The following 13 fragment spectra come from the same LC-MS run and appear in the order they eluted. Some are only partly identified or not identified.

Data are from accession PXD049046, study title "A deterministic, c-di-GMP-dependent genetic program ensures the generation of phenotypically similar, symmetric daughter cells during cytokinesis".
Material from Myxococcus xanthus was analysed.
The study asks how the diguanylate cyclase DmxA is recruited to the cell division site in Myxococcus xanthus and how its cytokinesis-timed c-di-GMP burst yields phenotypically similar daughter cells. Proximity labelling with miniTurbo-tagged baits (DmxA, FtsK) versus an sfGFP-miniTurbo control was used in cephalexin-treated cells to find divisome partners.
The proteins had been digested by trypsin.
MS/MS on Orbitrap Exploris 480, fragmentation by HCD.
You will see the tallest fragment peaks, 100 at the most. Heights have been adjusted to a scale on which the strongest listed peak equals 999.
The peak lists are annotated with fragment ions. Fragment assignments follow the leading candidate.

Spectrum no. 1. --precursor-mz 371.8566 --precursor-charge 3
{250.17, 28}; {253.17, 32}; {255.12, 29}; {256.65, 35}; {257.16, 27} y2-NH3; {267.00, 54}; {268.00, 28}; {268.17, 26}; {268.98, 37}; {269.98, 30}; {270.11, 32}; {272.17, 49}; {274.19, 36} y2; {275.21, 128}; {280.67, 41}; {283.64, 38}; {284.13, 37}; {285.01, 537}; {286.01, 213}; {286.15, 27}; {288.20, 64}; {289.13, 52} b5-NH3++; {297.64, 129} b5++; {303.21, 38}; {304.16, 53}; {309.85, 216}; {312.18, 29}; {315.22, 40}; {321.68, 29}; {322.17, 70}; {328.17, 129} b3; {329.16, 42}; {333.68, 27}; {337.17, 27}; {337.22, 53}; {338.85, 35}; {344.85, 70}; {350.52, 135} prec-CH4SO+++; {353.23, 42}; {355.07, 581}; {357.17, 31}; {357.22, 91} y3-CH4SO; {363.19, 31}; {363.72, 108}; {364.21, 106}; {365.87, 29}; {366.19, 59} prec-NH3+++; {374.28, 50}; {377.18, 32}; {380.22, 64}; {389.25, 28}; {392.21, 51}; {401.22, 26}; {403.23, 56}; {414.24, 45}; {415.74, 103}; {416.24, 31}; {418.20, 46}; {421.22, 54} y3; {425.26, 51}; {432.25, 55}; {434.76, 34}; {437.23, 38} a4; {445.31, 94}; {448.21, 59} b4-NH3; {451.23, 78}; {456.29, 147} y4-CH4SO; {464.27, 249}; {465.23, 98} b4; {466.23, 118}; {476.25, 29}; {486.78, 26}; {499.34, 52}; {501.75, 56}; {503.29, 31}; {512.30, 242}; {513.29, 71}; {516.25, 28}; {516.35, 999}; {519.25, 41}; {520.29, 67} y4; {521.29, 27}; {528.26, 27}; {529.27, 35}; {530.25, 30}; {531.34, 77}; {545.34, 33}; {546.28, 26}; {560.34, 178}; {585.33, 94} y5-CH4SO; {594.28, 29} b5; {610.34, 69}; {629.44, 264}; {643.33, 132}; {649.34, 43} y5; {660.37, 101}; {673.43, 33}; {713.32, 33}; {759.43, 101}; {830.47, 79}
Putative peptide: RGNHEVM(ox)VR
Chance of being right: 90%
Runners-up: none in contention
Precursor mass error: -2.6 ppm | Bonds covered: 5 of 8 | Measured neutral mass: 1112.548 Da
Probably mixed in: IIAAVKK/2 at m/z 371.76, with 275.21 y2, 374.28 y3, 445.31 y4, 516.35 y5, 629.44 y6

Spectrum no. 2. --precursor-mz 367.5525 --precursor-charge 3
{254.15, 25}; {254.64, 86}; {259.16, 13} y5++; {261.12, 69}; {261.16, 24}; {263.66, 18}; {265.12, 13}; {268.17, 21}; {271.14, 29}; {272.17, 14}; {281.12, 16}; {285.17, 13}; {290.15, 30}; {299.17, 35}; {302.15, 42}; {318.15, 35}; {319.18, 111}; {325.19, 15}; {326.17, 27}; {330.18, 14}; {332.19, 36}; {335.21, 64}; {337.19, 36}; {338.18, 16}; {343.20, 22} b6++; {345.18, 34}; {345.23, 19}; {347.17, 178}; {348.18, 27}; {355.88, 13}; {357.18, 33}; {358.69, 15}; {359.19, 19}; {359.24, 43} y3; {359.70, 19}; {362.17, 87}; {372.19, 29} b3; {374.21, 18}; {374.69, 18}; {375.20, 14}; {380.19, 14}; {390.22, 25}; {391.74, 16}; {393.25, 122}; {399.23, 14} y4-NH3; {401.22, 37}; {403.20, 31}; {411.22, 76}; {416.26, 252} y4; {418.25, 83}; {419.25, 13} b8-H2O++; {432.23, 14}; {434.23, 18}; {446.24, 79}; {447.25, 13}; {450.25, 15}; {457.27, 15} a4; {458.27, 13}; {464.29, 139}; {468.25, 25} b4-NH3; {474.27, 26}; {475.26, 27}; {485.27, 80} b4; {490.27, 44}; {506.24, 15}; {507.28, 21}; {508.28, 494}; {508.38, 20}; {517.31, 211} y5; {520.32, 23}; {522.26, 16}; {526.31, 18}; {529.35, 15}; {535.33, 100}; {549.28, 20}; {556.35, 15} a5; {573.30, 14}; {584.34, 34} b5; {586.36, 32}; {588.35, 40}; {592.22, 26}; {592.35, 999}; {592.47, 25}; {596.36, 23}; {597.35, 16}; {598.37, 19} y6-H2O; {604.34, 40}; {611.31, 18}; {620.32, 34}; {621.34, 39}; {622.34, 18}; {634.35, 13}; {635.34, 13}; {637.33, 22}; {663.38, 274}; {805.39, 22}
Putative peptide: KNEIVTGIAR
Chance of being right: 90%
Runners-up: none in contention
Precursor mass error: +0.6 ppm | Bonds covered: 5 of 9 | Measured neutral mass: 1099.636 Da
Probably mixed in: AAGAAFVK/2 at m/z 367.71, with 271.14 b4, 393.25 y3, 464.29 y4, 535.33 y5, 592.35 y6, 663.38 y7

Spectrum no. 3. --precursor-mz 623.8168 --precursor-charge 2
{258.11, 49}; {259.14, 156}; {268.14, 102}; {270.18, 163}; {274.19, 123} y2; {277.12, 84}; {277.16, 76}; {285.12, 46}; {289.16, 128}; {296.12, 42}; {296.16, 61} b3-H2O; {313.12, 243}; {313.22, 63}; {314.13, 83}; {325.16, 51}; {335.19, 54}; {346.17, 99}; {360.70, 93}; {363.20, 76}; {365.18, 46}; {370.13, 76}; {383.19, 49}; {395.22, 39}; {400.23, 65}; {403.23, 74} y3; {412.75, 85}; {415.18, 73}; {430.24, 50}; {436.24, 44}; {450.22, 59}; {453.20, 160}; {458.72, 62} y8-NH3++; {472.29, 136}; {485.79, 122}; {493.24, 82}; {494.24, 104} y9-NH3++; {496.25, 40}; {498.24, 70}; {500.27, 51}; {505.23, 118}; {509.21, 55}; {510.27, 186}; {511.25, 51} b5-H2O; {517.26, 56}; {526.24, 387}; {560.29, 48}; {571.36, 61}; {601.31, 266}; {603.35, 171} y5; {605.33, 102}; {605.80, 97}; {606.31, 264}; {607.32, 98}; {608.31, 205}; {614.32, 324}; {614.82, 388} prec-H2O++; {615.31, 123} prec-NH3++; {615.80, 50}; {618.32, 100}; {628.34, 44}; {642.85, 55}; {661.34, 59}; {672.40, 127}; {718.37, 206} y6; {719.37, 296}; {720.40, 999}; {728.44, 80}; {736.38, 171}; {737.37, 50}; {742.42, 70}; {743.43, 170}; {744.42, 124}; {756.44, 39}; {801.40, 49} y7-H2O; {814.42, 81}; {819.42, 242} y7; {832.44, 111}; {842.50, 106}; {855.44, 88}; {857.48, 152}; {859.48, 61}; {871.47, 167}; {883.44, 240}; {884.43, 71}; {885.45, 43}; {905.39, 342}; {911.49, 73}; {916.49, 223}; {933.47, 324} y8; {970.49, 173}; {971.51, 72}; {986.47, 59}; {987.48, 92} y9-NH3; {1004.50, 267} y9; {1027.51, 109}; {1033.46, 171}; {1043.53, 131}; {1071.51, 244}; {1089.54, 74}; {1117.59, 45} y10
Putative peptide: ELANTDSLEVR
Chance of being right: 99%
Runners-up: none in contention
Precursor mass error: -0.8 ppm | Bonds covered: 8 of 10 | Measured neutral mass: 1245.619 Da

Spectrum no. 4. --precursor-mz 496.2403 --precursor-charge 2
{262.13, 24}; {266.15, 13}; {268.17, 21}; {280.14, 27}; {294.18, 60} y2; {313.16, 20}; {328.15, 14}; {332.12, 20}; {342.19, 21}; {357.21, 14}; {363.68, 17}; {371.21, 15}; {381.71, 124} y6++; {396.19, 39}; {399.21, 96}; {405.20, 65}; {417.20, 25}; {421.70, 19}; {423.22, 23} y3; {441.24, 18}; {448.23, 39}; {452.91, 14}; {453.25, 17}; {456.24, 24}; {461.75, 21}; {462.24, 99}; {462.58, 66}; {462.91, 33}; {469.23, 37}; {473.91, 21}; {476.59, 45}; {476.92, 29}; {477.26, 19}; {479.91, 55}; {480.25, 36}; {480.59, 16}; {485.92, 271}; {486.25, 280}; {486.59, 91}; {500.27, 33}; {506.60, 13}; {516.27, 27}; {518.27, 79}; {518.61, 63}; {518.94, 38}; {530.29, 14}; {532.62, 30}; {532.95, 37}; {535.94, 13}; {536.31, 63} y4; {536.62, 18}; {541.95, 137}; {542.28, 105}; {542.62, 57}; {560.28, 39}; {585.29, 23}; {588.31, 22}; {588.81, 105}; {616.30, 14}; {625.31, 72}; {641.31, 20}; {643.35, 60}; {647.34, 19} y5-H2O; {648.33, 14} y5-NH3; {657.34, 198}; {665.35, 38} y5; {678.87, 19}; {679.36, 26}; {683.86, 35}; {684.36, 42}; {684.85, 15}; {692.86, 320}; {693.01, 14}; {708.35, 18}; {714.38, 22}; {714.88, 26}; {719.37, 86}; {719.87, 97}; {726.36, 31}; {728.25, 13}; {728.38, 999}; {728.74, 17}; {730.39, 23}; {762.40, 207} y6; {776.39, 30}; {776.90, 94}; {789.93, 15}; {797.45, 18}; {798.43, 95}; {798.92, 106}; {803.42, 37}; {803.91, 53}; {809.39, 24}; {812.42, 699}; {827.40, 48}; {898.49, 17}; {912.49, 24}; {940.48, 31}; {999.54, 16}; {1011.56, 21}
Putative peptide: NDPELEFK
Chance of being right: 90%
Runners-up: none in contention
Precursor mass error: +0.2 ppm | Bonds covered: 5 of 7 | Measured neutral mass: 990.466 Da

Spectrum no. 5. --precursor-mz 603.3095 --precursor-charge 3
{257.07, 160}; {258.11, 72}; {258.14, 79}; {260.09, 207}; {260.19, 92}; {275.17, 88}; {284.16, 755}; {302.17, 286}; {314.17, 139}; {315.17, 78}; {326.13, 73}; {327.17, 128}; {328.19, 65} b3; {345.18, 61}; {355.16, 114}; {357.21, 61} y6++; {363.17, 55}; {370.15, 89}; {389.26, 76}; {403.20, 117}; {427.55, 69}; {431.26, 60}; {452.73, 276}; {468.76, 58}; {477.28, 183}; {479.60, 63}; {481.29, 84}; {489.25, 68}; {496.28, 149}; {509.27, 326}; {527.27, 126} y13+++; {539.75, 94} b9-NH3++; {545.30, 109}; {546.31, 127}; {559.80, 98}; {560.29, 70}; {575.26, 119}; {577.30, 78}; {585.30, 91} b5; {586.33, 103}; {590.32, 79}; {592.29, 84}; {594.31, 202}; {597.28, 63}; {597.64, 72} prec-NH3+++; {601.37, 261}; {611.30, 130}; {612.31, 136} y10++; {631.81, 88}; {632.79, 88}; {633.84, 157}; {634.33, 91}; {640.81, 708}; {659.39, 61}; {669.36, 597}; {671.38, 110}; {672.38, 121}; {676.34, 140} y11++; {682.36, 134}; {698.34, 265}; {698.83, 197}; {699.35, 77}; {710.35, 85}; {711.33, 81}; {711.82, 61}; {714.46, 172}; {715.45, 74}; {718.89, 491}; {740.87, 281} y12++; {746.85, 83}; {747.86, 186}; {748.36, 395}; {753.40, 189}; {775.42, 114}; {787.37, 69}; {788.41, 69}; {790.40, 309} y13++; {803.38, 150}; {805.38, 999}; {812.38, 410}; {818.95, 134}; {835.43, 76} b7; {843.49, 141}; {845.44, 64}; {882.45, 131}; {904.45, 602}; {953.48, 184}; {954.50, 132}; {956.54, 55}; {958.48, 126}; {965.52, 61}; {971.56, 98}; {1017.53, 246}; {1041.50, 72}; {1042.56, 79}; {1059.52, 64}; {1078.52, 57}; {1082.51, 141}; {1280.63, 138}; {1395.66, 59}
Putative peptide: DIVEQHLMEGRPVER
Chance of being right: 90%
Runners-up: none in contention
Precursor mass error: +1.1 ppm | Bonds covered: 6 of 14 | Measured neutral mass: 1806.907 Da
Probably mixed in: STLVGHDTFTK/2 at m/z 603.31, with 302.17 b3, 496.28 y4, 611.30 y5, 748.36 y6, 805.38 y7, 904.45 y8, 1017.53 y9

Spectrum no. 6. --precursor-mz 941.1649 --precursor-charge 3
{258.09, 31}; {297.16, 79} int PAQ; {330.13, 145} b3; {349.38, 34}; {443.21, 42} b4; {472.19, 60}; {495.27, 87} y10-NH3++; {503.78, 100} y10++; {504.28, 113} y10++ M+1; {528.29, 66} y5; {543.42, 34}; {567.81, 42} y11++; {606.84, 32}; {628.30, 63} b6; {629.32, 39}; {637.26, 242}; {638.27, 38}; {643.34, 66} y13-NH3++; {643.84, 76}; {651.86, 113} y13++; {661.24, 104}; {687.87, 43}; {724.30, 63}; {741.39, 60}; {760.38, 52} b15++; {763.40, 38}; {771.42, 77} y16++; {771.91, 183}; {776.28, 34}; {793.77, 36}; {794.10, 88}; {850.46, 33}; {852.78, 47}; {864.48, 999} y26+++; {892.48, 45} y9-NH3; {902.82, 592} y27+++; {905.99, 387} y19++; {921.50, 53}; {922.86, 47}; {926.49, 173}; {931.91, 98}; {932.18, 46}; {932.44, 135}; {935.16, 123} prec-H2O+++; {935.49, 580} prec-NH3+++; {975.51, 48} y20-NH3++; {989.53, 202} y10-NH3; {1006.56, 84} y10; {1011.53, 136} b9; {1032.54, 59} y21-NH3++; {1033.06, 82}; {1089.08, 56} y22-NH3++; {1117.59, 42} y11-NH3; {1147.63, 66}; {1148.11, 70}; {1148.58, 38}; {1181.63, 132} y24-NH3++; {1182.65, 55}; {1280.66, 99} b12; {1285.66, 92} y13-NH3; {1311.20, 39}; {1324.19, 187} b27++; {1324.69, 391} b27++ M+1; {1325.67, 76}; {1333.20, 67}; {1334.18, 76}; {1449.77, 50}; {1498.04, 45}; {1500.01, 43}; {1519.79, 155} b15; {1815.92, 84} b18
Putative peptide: DDVLGQLNRPATPAAPAQPAGPRPNAAR
Chance of being right: 90%
Runners-up: none in contention
Precursor mass error: -0.5 ppm | Bonds covered: 12 of 27 | Measured neutral mass: 2820.473 Da

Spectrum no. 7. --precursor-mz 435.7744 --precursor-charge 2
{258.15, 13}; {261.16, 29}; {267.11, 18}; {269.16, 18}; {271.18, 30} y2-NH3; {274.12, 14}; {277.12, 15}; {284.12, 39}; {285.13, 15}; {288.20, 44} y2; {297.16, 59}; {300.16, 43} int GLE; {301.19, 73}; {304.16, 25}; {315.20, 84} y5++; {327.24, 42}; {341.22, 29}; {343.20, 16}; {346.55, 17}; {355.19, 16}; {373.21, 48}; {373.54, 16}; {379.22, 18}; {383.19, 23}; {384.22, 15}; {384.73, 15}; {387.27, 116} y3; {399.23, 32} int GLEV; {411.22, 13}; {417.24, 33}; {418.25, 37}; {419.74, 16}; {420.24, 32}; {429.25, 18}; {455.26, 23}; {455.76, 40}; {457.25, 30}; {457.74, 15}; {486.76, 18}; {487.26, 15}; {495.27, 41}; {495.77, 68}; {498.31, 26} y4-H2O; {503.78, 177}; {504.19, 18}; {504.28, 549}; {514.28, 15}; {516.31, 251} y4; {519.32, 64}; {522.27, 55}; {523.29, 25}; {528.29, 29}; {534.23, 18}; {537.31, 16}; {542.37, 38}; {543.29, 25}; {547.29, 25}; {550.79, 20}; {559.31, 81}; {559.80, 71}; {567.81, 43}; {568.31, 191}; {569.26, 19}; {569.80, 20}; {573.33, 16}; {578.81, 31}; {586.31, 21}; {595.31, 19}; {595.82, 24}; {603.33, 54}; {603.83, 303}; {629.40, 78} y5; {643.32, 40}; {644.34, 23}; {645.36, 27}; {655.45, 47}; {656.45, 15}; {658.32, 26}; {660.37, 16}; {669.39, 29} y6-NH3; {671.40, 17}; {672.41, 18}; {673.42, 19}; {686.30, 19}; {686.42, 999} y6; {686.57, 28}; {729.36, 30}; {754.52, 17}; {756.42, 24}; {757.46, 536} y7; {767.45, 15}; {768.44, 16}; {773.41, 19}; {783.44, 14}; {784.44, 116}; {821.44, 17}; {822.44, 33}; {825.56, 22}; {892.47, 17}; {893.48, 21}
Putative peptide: LAGLEVLR
Chance of being right: 99%
Runners-up: none in contention
Precursor mass error: +0.9 ppm | Bonds covered: 6 of 7 | Measured neutral mass: 869.534 Da

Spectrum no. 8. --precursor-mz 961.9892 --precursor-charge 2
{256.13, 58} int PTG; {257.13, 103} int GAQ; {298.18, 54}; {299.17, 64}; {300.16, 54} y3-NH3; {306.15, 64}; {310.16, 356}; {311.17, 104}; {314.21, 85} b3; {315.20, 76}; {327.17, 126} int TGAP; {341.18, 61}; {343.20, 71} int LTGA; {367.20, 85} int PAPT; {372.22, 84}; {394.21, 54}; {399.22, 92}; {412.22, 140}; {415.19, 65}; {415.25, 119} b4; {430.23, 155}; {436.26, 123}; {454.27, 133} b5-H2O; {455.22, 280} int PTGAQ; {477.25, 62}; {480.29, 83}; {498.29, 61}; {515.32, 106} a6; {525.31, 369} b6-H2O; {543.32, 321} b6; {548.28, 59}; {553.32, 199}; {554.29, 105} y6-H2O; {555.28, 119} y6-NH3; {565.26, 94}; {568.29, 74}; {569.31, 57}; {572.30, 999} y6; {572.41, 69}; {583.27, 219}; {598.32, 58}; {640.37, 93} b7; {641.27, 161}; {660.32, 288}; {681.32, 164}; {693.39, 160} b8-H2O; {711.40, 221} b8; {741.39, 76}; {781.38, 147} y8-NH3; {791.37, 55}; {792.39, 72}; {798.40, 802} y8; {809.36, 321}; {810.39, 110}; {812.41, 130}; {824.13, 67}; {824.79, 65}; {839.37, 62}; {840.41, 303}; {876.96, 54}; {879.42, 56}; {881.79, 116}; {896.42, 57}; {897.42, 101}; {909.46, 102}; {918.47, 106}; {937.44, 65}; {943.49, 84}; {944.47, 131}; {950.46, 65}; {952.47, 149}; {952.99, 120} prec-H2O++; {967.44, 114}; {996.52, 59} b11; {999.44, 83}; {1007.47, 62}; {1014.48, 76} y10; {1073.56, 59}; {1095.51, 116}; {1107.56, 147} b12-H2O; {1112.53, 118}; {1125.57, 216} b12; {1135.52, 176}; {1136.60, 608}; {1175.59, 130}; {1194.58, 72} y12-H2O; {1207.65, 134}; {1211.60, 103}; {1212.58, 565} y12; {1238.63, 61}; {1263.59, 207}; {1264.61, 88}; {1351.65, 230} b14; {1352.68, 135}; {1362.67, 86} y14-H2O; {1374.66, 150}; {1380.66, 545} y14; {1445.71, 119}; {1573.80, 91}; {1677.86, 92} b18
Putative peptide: SLLTGAPAPTSEPEPTGAQV
Chance of being right: 99%
Runners-up: none in contention
Precursor mass error: +0.3 ppm | Bonds covered: 10 of 19 | Measured neutral mass: 1921.964 Da

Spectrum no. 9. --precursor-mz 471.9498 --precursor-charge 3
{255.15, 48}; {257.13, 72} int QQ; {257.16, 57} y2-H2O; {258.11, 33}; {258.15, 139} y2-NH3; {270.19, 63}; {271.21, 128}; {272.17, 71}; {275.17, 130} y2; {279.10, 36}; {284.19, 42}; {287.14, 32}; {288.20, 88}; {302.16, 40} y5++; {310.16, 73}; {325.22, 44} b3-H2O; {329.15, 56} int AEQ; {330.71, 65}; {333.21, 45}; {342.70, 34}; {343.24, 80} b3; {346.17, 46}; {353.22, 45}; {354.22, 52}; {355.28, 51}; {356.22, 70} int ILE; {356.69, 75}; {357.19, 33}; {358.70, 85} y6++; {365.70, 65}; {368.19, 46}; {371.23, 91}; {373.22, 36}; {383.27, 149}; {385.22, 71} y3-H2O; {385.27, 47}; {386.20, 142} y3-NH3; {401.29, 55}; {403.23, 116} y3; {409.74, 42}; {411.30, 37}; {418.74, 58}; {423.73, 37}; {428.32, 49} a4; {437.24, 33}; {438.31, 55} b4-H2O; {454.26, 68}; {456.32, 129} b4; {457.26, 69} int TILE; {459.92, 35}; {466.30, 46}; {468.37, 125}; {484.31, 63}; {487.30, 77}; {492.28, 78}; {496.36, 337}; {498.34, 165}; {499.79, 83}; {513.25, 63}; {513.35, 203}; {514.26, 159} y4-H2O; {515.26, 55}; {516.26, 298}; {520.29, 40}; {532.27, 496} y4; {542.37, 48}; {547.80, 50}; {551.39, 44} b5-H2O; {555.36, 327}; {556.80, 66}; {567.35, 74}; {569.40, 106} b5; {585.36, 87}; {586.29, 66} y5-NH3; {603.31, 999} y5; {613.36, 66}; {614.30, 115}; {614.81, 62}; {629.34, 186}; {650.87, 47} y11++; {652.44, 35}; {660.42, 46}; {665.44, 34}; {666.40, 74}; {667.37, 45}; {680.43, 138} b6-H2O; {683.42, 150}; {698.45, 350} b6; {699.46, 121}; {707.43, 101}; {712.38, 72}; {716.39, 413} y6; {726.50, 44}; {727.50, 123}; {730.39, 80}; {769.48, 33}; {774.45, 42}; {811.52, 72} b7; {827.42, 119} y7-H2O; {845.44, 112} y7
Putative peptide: LKTILELAEQQK
Chance of being right: 99%
Runners-up: none in contention
Precursor mass error: +2.6 ppm | Bonds covered: 9 of 11 | Measured neutral mass: 1412.828 Da
Probably mixed in: RILLYDEFEGHPLRK/4 at m/z 472.26, with 383.27 b3, 496.36 b4, 513.35 y4, 707.43 y6

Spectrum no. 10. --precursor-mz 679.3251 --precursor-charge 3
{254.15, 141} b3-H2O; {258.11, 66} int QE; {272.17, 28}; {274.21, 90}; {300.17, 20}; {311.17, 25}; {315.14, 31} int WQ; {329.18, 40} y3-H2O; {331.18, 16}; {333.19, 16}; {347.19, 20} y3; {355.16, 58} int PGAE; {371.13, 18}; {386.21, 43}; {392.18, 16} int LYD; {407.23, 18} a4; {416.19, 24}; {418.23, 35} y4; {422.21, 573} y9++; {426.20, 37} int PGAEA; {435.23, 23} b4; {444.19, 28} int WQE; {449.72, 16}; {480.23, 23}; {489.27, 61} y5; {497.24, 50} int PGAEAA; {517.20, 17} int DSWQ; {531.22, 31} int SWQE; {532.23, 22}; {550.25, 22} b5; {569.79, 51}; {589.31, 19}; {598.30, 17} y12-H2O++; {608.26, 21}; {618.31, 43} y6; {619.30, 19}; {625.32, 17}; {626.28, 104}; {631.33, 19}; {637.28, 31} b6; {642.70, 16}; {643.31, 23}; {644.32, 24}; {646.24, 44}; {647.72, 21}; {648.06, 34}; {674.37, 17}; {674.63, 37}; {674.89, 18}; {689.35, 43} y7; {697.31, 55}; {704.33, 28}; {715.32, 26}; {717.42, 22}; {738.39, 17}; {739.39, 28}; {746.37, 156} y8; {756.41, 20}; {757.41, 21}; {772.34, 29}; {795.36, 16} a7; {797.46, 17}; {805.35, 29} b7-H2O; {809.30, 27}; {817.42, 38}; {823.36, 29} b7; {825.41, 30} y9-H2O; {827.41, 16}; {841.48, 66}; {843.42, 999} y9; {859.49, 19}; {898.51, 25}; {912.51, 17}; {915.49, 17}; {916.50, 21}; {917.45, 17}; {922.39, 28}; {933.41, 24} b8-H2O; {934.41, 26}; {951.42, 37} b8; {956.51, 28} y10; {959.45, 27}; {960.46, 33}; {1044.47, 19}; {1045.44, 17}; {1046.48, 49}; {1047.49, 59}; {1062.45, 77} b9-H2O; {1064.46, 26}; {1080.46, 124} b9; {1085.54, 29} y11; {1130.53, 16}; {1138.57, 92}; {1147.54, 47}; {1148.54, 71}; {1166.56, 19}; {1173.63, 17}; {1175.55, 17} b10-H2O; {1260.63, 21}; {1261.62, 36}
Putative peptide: GTLYDSWQEIPGAEAAEAK
Chance of being right: 99%
Runners-up: none in contention
Precursor mass error: +0.0 ppm | Bonds covered: 13 of 18 | Measured neutral mass: 2034.953 Da

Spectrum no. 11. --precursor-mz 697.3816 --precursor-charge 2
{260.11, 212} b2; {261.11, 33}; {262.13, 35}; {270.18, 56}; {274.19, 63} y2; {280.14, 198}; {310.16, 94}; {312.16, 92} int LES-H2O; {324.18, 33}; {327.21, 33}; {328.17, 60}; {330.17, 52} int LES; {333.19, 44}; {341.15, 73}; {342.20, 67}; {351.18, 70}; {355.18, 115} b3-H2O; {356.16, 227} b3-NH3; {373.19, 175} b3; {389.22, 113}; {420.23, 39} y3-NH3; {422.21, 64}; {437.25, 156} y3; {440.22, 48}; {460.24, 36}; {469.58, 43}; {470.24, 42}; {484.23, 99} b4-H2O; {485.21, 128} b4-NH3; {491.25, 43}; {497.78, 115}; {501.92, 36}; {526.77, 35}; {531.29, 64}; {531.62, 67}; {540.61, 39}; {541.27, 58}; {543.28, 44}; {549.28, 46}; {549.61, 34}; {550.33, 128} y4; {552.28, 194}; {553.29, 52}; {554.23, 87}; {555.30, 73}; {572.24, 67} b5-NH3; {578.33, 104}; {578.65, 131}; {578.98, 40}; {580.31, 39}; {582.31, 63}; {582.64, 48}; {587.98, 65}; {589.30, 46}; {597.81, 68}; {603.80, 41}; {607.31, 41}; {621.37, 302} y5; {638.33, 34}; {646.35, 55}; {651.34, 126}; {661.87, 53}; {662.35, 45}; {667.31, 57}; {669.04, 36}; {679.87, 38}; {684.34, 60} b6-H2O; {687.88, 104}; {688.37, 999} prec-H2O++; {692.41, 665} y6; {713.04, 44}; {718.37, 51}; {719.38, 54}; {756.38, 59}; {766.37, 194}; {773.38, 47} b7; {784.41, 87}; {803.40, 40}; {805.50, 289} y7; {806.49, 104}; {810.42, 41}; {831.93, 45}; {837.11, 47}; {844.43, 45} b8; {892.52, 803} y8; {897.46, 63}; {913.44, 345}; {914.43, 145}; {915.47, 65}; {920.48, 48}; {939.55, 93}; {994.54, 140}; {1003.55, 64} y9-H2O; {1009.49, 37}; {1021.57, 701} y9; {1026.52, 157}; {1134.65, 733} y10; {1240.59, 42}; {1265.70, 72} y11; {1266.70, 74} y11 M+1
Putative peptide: QMLESLAALYVR
Chance of being right: 99%
Runners-up: none in contention
Precursor mass error: +3.7 ppm | Bonds covered: 10 of 11 | Measured neutral mass: 1392.749 Da
Probably mixed in: AAHAAGLTHHNIKPENVLFDVYGNAK/4 at m/z 697.61, with 280.14 b3, 351.18 b4, 389.22 y4, 422.21 b5, 552.28 y5, 651.34 y6, 766.37 y7, 913.44 y8, 1026.52 y9

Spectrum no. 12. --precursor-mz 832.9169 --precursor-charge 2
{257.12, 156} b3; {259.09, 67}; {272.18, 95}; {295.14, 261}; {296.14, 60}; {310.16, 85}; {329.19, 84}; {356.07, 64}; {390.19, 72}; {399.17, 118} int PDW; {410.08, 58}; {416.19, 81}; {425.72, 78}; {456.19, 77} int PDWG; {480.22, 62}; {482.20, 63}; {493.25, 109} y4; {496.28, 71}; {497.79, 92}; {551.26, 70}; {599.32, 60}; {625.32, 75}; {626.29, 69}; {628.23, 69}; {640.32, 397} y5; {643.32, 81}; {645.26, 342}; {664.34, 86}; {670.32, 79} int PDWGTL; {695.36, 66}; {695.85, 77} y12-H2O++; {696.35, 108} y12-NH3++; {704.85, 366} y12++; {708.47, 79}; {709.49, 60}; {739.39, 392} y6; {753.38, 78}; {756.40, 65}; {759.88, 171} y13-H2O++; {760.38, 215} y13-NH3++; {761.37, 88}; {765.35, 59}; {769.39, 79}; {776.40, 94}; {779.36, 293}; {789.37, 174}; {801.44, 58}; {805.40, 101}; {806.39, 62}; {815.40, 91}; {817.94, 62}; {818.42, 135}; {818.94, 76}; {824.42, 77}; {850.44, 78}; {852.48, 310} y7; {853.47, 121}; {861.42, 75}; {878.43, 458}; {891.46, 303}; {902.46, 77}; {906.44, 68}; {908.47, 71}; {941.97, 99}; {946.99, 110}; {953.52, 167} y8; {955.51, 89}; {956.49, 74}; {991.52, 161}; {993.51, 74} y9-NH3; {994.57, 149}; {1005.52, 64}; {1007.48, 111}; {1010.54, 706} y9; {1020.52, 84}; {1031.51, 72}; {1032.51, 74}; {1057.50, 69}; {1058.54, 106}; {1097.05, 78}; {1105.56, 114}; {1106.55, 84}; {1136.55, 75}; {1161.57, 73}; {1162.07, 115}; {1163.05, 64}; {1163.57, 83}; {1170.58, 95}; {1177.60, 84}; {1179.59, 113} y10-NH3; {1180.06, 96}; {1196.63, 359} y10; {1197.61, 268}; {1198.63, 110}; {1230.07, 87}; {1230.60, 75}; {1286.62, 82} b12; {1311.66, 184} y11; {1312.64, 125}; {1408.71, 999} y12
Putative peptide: GAQPDWGTLVFNFGR
Chance of being right: 90%
Runners-up: none in contention
Precursor mass error: +5.1 ppm | Bonds covered: 10 of 14 | Measured neutral mass: 1663.819 Da

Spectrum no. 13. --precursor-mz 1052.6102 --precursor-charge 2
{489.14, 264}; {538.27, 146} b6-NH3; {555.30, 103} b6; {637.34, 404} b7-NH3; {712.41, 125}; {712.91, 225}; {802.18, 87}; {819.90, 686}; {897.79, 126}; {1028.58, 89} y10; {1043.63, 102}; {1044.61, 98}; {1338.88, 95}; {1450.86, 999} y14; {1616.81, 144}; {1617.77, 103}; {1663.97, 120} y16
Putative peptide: QAVAANVPVLLESVPSILGAR
Chance of being right: 30%
Runners-up: QAVAANVPVLLESVPSLLGAR - 30%
I/L variants: identical fragment masses.
Measured neutral mass: 2103.206 Da